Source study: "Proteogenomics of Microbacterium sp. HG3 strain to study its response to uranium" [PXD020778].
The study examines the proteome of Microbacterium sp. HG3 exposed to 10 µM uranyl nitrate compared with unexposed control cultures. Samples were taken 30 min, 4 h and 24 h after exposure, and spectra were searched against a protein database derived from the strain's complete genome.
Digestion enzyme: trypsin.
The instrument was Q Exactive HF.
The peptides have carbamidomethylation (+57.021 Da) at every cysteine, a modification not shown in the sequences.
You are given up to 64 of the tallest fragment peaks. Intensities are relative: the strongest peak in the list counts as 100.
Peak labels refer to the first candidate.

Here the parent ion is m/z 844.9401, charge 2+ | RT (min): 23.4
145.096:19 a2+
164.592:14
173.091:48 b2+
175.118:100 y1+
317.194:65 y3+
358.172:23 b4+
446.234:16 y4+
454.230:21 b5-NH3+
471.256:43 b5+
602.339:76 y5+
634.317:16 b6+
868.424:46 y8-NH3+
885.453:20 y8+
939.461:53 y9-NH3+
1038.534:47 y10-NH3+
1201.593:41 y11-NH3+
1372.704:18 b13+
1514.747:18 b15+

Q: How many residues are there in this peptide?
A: 16 residues.

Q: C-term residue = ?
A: That is arginine (R).

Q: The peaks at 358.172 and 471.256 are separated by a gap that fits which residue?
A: Taking the difference yields 113.084, in agreement with leucine or isoleucine (L/I), residue mass 113.084.

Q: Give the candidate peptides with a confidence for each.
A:
1. TAANLYVAPADREAAR, 99%

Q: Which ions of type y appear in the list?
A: y1, y3, y4, y5 and y8.

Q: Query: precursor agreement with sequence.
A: Error in ppm: +0.9 (calculated m/z 844.9394).

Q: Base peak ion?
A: m/z 175.118 represents y1+, namely the last residue (R), charge 1+.